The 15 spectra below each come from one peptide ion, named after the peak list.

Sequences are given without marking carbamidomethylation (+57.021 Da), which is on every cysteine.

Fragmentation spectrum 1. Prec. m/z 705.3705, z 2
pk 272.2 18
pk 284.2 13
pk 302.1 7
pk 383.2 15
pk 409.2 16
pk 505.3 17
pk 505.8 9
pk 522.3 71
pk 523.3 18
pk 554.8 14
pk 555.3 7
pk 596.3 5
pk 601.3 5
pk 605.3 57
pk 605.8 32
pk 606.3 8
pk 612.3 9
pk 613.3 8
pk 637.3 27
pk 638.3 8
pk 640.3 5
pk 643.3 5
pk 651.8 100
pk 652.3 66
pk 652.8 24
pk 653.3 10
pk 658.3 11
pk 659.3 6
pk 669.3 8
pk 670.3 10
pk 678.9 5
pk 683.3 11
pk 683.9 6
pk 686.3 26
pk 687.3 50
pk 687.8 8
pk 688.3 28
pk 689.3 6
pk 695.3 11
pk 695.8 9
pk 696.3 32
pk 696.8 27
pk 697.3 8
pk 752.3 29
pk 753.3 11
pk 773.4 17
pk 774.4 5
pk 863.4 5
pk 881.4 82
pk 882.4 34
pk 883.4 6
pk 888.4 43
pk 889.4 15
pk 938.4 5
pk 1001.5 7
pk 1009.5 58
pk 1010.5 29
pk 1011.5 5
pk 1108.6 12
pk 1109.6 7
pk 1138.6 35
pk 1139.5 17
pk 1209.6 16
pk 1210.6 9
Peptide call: TVTVKEDDIHPR, 0.99
Calculated mass: 1408.7310 Da
Bond coverage: 9 of 11
Order not fixed by the main ion series: T1-V2, P11-R12
Fragment matches: 272.2 y2 | 284.2 b3-H2O | 302.1 b3 | 383.2 b4-H2O | 409.2 y3 | 505.3 y4-NH3 or y8^2 | 522.3 y4 | 523.3 y4 M+1 | 554.8 y9^2 | 596.3 y10-H2O^2 | 605.3 y10^2 | 637.3 y5 | 638.3 y5 M+1 | 640.3 b6-H2O | 658.3 b6 | 659.3 b6 M+1 | 696.3 prec-H2O^2 | 752.3 y6 | 753.3 y6 M+1 | 773.4 b7 | 774.4 b7 M+1 | 863.4 y7-H2O | 881.4 y7 | 882.4 y7 M+1 | 888.4 b8 | 889.4 b8 M+1 | 1001.5 b9 | 1009.5 y8 | 1010.5 y8 M+1 | 1108.6 y9 | 1109.6 y9 M+1 | 1138.6 b10 | 1139.5 b10 M+1 | 1209.6 y10 | 1210.6 y10 M+1

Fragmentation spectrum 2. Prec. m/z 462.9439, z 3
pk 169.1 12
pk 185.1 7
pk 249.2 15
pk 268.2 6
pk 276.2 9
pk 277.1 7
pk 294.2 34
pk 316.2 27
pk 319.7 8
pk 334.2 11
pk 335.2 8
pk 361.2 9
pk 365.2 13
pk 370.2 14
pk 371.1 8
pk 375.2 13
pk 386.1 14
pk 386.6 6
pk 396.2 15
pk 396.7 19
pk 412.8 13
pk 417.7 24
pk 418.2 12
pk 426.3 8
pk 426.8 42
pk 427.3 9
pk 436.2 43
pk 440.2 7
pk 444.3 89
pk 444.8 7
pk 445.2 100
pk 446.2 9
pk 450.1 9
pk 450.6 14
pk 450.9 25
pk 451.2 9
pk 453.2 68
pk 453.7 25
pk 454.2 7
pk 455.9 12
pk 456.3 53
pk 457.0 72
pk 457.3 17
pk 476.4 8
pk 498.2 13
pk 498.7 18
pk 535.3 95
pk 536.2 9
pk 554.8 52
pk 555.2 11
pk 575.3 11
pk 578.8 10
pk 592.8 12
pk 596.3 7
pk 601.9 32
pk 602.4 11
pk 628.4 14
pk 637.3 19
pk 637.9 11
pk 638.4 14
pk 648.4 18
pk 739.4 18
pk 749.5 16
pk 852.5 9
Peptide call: IAKPVETLVTTSK, 0.99
Calculated mass: 1385.8130 Da
Bond coverage: 7 of 12
Order not fixed by the main ion series: K3-V5, T10-K13
Fragment matches: 185.1 b2 | 268.2 y5^2 | 319.7 b6^2 | 361.2 b7-H2O^2 | 370.2 b7^2 | 375.2 y7^2 | 417.7 b8-H2O^2 | 426.8 b8^2 | 436.2 y4 | 440.2 y8^2 | 457.0 prec-H2O^3 | 476.4 b9^2 | 535.3 y5 | 536.2 y5 M+1 | 601.9 y11^2 | 637.3 y12^2 | 648.4 y6 | 739.4 b7 | 749.5 y7 | 852.5 b8

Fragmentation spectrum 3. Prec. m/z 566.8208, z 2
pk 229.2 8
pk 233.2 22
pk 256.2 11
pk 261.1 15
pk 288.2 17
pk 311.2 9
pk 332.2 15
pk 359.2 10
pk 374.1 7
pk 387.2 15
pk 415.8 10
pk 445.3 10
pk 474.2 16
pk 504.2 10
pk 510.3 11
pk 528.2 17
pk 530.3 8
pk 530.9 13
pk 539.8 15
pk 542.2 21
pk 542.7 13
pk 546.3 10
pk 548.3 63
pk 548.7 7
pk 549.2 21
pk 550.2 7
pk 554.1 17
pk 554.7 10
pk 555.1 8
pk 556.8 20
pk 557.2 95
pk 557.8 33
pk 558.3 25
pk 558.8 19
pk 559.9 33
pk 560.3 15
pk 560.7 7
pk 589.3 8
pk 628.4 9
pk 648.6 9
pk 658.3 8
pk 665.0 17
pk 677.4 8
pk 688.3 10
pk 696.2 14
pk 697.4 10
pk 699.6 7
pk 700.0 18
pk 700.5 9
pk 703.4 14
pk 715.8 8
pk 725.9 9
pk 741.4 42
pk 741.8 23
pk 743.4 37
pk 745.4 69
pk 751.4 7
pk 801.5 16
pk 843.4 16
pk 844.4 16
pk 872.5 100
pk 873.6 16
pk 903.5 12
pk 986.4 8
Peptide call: IFEGQILGQK, 0.99
Calculated mass: 1131.6288 Da
Bond coverage: 5 of 9
Order not fixed by the main ion series: G4-I6, G8-K10
Fragment matches: 233.2 a2 | 261.1 b2 | 332.2 y3 | 445.3 y4 | 510.3 y9^2 | 557.8 prec-H2O^2 | 688.3 b6 | 743.4 y7 | 801.5 b7 | 872.5 y8 | 873.6 y8 M+1

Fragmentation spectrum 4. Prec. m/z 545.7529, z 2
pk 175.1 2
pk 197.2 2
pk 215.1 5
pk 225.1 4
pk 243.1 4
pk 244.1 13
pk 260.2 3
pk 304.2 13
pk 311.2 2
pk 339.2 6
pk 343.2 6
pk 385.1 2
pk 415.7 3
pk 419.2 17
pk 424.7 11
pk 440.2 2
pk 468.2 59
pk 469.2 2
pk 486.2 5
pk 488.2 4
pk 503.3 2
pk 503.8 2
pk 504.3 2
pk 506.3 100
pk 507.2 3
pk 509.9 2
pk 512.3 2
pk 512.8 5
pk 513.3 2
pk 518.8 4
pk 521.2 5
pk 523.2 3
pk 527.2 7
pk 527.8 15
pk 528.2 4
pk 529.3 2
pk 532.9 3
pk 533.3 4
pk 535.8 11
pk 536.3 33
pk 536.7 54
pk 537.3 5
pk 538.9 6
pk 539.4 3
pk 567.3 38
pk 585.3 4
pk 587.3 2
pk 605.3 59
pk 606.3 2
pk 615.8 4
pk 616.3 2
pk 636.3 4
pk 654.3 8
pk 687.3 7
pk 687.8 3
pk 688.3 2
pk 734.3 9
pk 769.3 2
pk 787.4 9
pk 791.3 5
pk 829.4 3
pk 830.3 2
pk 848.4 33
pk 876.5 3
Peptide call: ELGGEVSDER, 0.99
Calculated mass: 1089.4938 Da
Bond coverage: 8 of 9
Order not fixed by the main ion series: E1-L2
Fragment matches: 175.1 y1 | 215.1 a2 | 225.1 b2-H2O | 243.1 b2 | 304.2 y2 | 339.2 b4-H2O | 419.2 y3 | 424.7 y8^2 | 468.2 b5-H2O | 486.2 b5 | 488.2 y4-H2O | 506.3 y4 | 507.2 y4 M+1 | 536.7 prec-H2O^2 | 567.3 b6-H2O | 585.3 b6 | 587.3 y5-H2O | 605.3 y5 | 606.3 y5 M+1 | 654.3 b7-H2O | 734.3 y6 | 769.3 b8-H2O | 787.4 b8 | 791.3 y7 | 848.4 y8

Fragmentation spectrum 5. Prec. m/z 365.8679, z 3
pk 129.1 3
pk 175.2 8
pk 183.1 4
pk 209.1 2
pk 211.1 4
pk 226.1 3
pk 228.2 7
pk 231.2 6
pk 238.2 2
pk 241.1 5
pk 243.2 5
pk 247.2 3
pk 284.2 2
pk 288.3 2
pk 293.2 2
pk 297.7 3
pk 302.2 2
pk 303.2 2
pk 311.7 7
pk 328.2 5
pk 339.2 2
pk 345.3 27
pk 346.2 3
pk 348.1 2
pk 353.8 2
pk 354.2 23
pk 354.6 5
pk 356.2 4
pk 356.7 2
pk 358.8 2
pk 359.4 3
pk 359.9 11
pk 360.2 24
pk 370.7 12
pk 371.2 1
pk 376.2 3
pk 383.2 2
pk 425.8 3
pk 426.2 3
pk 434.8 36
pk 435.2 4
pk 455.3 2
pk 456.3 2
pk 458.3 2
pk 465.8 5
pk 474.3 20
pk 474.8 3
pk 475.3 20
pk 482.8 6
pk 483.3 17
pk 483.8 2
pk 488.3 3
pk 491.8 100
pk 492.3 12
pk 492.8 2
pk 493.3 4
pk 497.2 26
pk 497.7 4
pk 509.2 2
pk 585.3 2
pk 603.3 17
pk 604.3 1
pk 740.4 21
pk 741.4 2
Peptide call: LNKHEEGLR, 0.99
Calculated mass: 1094.5833 Da
Bond coverage: 7 of 8
Order not fixed by the main ion series: G7-L8
Fragment matches: 175.2 y1 | 211.1 b2-NH3 | 228.2 b2 | 247.2 b4^2 | 311.7 b5^2 | 345.3 y3 | 356.2 b3 | 360.2 prec-H2O^3 | 370.7 y6^2 | 376.2 b6^2 | 434.8 y7^2 | 456.3 y4-H2O | 474.3 y4 | 483.3 y8-NH3^2 or y8-H2O^2 | 491.8 y8^2 | 585.3 y5-H2O | 603.3 y5 | 740.4 y6 | 741.4 y6 M+1

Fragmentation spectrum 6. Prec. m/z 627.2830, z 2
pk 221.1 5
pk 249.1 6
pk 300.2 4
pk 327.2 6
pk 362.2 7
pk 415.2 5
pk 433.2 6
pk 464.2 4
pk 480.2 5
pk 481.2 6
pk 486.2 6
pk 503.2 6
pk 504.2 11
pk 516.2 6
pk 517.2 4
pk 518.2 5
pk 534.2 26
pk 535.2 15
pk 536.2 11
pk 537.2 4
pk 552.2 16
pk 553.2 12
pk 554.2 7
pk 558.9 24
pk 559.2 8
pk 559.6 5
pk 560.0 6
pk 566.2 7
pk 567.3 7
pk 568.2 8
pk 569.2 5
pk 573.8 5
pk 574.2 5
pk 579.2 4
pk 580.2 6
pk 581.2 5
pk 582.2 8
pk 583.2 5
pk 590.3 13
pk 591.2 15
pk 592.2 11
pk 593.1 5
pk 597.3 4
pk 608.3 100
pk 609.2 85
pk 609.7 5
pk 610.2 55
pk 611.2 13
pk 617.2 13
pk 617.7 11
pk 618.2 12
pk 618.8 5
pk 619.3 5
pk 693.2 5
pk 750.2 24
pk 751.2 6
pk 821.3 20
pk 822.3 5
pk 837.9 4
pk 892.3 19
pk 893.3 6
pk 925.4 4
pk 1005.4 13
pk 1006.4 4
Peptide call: TFLAAGDSDGDGK, 0.90
Calculated mass: 1252.5572 Da
Bond coverage: 5 of 12
Order not fixed by the main ion series: T1-F2, D7-K13
Fragment matches: 221.1 a2 | 249.1 b2 | 362.2 b3 | 415.2 b4-H2O | 433.2 b4 | 486.2 b5-H2O | 503.2 y11^2 | 504.2 b5 | 693.2 y7 | 750.2 y8 | 751.2 y8 M+1 | 821.3 y9 | 822.3 y9 M+1 | 892.3 y10 | 893.3 y10 M+1 | 1005.4 y11 | 1006.4 y11 M+1

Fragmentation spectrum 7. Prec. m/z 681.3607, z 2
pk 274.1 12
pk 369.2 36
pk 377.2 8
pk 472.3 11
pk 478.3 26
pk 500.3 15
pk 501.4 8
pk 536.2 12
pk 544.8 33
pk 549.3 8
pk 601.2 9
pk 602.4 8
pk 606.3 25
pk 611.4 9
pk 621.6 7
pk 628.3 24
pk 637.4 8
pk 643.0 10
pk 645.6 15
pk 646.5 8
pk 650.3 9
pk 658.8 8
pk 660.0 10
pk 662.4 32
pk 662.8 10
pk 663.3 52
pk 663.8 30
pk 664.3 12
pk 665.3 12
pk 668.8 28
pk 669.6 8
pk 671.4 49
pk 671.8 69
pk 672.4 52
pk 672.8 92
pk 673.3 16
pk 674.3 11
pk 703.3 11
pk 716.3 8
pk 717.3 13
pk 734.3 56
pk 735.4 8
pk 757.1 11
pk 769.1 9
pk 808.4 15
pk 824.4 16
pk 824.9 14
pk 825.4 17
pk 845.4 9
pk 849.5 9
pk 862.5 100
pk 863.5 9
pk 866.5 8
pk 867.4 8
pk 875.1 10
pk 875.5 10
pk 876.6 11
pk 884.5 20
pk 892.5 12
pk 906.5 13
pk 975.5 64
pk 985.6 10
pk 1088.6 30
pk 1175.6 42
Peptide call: WSLLQQQTTTR, 0.99
Calculated mass: 1360.7099 Da
Bond coverage: 8 of 10
Order not fixed by the main ion series: T9-R11
Fragment matches: 274.1 b2 | 369.2 b3-H2O | 377.2 y3 | 472.3 a4 | 478.3 y4 | 500.3 b4 | 544.8 y9^2 | 606.3 y5 | 611.4 b5-NH3 | 628.3 b5 | 672.4 prec-H2O^2 | 716.3 y6-H2O | 734.3 y6 | 735.4 y6 M+1 | 845.4 y7-NH3 | 862.5 y7 | 863.5 y7 M+1 | 866.5 b7-H2O | 867.4 b7-NH3 | 884.5 b7 | 975.5 y8 | 985.6 b8 | 1088.6 y9 | 1175.6 y10

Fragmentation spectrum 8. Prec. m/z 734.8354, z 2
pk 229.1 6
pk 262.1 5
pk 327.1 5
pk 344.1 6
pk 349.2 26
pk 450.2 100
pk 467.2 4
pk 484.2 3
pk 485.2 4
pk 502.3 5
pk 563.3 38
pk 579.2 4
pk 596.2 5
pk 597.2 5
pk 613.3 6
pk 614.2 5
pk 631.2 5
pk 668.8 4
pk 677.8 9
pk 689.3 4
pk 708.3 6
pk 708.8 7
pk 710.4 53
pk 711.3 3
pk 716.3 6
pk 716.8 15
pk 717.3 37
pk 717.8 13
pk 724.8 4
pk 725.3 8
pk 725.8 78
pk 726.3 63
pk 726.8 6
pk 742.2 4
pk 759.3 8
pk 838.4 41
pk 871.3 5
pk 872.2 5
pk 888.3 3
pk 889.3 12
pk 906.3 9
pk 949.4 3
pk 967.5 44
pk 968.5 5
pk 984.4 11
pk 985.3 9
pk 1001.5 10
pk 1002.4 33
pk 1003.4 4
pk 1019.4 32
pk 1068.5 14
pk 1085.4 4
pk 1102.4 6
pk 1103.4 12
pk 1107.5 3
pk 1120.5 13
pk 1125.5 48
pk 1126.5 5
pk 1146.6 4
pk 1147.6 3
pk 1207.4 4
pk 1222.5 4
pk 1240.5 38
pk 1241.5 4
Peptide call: NNDGTEQFITSSR, 0.99
Calculated mass: 1467.6590 Da
Bond coverage: 11 of 12
Order not fixed by the main ion series: S12-R13
Fragment matches: 229.1 b2 | 262.1 y2 | 327.1 b3-NH3 | 344.1 b3 | 349.2 y3 | 450.2 y4 | 485.2 b5-NH3 | 502.3 b5 | 563.3 y5 | 613.3 b6-H2O | 631.2 b6 | 677.8 y12^2 | 710.4 y6 | 711.3 y6 M+1 | 725.8 prec-H2O^2 | 742.2 b7-NH3 | 759.3 b7 | 838.4 y7 | 888.3 b8-H2O | 889.3 b8-NH3 | 906.3 b8 | 949.4 y8-H2O | 967.5 y8 | 968.5 y8 M+1 | 1001.5 b9-H2O | 1002.4 b9-NH3 | 1003.4 b9-NH3 M+1 | 1019.4 b9 | 1068.5 y9 | 1102.4 b10-H2O | 1103.4 b10-NH3 | 1107.5 y10-H2O | 1120.5 b10 | 1125.5 y10 | 1126.5 y10 M+1 | 1207.4 b11 | 1222.5 y11-H2O | 1240.5 y11 | 1241.5 y11 M+1

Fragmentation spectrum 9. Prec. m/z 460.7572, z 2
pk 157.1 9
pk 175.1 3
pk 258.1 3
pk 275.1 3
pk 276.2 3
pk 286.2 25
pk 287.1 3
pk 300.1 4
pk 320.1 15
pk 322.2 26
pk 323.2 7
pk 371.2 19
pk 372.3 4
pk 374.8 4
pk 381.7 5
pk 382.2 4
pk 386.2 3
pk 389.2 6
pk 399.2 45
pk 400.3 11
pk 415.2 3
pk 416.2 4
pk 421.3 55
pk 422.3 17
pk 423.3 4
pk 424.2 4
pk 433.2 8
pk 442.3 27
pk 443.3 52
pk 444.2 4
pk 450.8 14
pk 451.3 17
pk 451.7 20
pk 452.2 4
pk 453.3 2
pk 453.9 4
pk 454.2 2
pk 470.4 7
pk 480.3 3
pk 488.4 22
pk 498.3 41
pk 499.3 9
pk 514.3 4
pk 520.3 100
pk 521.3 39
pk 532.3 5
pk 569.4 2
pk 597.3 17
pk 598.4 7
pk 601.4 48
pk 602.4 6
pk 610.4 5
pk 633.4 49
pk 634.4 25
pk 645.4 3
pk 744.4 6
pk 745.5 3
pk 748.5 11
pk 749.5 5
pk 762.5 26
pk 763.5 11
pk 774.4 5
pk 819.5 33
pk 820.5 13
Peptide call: DGFIVIEK, 0.99
Calculated mass: 919.5015 Da
Bond coverage: 6 of 7
Order not fixed by the main ion series: D1-G2
Fragment matches: 258.1 y2-H2O | 320.1 b3 | 371.2 y3-H2O | 389.2 y3 | 415.2 b4-H2O | 433.2 b4 | 451.7 prec-H2O^2 | 470.4 y4-H2O | 488.4 y4 | 514.3 b5-H2O | 532.3 b5 | 601.4 y5 | 602.4 y5 M+1 | 645.4 b6 | 748.5 y6 | 749.5 y6 M+1 | 774.4 b7

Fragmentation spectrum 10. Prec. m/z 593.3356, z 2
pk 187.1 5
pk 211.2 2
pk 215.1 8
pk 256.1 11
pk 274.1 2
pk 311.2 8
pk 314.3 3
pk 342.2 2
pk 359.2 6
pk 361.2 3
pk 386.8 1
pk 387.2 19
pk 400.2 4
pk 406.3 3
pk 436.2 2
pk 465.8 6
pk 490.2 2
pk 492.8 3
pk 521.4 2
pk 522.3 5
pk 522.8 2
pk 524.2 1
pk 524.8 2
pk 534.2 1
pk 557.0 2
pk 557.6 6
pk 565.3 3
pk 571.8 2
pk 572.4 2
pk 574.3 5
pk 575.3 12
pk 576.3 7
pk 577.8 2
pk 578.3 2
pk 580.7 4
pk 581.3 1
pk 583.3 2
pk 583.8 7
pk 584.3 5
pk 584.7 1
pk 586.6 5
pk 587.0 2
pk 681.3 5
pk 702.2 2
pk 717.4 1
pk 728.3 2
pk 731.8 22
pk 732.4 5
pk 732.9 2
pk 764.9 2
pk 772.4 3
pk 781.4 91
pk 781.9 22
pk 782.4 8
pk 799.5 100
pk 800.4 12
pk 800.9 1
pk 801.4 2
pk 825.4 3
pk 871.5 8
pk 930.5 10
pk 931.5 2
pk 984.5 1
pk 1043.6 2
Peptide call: AALMPIVESVR, 0.99
Calculated mass: 1184.6587 Da
Bond coverage: 5 of 10
Order not fixed by the main ion series: P5-V7, S9-R11
Fragment matches: 256.1 b3 | 359.2 a4 | 361.2 y3 | 387.2 b4 | 400.2 y7^2 | 465.8 y8^2 | 490.2 y4 | 522.3 y9^2 | 584.3 prec-H2O^2 | 781.4 y7-H2O | 799.5 y7 | 800.4 y7 M+1 | 825.4 b8 | 930.5 y8 | 931.5 y8 M+1

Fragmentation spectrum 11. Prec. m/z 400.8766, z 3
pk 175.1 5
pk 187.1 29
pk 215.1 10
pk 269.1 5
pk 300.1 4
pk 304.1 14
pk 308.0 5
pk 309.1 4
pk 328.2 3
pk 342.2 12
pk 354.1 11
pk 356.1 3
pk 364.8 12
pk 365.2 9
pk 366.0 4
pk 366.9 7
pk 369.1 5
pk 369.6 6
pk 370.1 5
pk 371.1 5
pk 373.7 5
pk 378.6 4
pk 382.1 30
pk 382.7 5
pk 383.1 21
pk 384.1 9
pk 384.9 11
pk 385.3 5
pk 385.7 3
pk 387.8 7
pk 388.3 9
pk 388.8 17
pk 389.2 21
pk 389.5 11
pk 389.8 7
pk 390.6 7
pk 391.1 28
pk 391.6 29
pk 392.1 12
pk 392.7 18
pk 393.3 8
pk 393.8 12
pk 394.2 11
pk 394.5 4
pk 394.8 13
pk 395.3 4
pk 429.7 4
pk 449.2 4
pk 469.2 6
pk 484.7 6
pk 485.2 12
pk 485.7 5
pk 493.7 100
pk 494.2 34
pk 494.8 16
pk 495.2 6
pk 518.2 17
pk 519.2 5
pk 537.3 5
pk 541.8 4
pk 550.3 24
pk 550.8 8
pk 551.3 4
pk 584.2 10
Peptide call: TLKPNEDVER, 0.98
Calculated mass: 1199.6146 Da
Bond coverage: 5 of 9
Order not fixed by the main ion series: K3-E6, D7-V8
Fragment matches: 175.1 y1 | 187.1 a2 | 215.1 b2 | 304.1 y2 | 342.2 b6^2 | 493.7 y8^2 | 518.2 y4 | 519.2 y4 M+1 | 550.3 y9^2

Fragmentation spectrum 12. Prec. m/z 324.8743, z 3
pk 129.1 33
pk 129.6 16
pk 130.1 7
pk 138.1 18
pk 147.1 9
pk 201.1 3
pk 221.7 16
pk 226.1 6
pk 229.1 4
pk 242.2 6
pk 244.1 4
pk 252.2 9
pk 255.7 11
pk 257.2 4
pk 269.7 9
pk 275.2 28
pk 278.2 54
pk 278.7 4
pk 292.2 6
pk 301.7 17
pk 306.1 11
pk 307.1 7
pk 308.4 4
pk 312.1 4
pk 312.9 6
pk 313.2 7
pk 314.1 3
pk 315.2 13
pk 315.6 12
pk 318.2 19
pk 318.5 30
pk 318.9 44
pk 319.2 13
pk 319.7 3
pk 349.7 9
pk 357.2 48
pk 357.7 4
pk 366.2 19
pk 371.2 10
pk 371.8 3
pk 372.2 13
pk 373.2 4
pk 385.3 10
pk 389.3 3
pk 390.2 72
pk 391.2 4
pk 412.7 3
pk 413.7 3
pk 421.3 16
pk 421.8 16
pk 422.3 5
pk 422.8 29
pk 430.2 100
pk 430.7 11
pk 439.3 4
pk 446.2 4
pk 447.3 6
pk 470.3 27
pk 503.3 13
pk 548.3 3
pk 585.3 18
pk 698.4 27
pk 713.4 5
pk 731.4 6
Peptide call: IKEVIDKK, 0.99
Calculated mass: 971.6015 Da
Bond coverage: 7 of 7
Order not fixed by the main ion series: none
Fragment matches: 129.1 y1-H2O | 138.1 y2^2 | 147.1 y1 | 242.2 b2 | 252.2 y4^2 | 275.2 y2 | 292.2 b5^2 | 301.7 y5^2 | 318.9 prec-H2O^3 | 349.7 b6^2 | 357.2 y6-H2O^2 | 366.2 y6^2 | 371.2 b3 | 372.2 y3-H2O | 390.2 y3 | 391.2 y3 M+1 | 430.2 y7^2 | 470.3 b4 | 503.3 y4 | 585.3 y5-NH3 | 698.4 b6 | 713.4 y6-H2O | 731.4 y6

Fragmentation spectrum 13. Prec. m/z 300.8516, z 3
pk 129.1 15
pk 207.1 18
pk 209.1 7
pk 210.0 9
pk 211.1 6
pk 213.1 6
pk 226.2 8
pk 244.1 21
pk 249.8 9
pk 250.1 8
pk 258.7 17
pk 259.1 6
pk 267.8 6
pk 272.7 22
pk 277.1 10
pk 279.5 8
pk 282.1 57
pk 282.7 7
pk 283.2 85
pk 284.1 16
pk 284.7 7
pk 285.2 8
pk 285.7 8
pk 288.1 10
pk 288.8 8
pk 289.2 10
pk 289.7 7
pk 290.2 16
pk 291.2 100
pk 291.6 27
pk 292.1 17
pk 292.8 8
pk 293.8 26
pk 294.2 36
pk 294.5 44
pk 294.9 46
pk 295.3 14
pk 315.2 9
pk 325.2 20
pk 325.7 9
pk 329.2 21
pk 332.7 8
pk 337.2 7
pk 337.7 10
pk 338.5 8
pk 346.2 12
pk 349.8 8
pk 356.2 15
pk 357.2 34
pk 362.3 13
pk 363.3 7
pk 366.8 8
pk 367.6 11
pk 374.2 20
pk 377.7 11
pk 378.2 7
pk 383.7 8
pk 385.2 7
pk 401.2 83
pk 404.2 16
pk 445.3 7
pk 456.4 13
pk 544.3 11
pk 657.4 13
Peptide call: VHHAVIPK, 0.99
Calculated mass: 899.5341 Da
Bond coverage: 7 of 7
Order not fixed by the main ion series: none
Fragment matches: 129.1 y1-H2O | 209.1 a2 | 244.1 y2 | 272.7 b5^2 | 294.9 prec-H2O^3 | 329.2 b6^2 | 332.7 y6^2 | 346.2 a3 | 356.2 b3-H2O | 357.2 y3 | 374.2 b3 | 377.7 b7^2 | 401.2 y7^2 | 445.3 b4 | 456.4 y4 | 544.3 b5 | 657.4 b6

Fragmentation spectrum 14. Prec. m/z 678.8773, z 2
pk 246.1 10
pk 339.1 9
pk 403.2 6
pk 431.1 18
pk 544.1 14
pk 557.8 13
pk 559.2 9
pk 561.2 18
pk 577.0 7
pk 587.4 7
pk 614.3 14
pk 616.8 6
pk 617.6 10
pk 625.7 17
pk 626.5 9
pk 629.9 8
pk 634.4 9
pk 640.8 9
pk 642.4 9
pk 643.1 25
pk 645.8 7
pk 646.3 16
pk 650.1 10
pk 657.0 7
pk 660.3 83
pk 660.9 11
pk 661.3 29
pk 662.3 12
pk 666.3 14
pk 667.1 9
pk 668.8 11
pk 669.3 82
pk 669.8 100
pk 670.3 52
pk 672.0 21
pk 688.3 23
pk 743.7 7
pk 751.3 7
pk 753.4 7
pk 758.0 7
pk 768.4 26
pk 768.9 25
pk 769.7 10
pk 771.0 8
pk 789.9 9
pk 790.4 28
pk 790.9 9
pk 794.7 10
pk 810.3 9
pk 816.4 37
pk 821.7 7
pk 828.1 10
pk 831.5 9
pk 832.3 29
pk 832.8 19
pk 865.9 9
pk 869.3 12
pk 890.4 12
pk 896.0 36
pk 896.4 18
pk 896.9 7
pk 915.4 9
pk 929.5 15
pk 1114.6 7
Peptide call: EINALKEALEAR, 0.99
Calculated mass: 1355.7409 Da
Bond coverage: 8 of 11
Order not fixed by the main ion series: N3-A4, L9-E10, A11-R12
Fragment matches: 246.1 y2 | 339.1 b3-H2O | 557.8 y10^2 | 559.2 y5 | 614.3 y11^2 | 669.3 b6 | 669.8 prec-H2O^2 | 688.3 y6 | 816.4 y7 | 869.3 b8 | 929.5 y8 | 1114.6 y10

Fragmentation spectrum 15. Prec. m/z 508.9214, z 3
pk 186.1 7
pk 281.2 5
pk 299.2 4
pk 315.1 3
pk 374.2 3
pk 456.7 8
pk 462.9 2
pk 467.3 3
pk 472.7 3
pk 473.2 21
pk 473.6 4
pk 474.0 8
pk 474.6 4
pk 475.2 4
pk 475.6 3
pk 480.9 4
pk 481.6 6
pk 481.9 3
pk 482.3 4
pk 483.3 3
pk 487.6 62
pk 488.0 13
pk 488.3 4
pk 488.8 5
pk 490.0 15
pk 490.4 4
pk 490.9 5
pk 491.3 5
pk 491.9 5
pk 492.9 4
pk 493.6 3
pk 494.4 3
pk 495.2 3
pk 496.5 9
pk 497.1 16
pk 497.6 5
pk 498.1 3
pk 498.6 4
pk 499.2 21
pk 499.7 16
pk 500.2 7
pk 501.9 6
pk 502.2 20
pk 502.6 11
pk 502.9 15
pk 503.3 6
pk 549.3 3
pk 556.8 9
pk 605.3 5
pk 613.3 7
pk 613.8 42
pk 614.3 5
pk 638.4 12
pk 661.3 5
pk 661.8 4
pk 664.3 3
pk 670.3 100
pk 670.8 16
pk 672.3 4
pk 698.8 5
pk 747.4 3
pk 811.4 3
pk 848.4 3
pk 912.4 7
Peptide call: GKINSITM[Oxidation]DNCKK, 0.99
Calculated mass: 1523.7436 Da
Bond coverage: 8 of 12
Order not fixed by the main ion series: S5-I6, N10-K13
Fragment matches: 186.1 b2 | 281.2 b3-H2O | 299.2 b3 | 456.7 y7^2 | 482.3 b5-H2O | 490.0 y12^3 | 502.9 prec-H2O^3 | 549.3 y4 | 556.8 y9^2 | 613.3 b6 | 613.8 y10^2 | 664.3 y5 | 670.3 y11^2 | 811.4 y6 | 912.4 y7

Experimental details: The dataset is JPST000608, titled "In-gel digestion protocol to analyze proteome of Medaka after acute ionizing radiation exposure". Digestion protease: trypsin. Fragment m/z values are accurate only to about 0.5.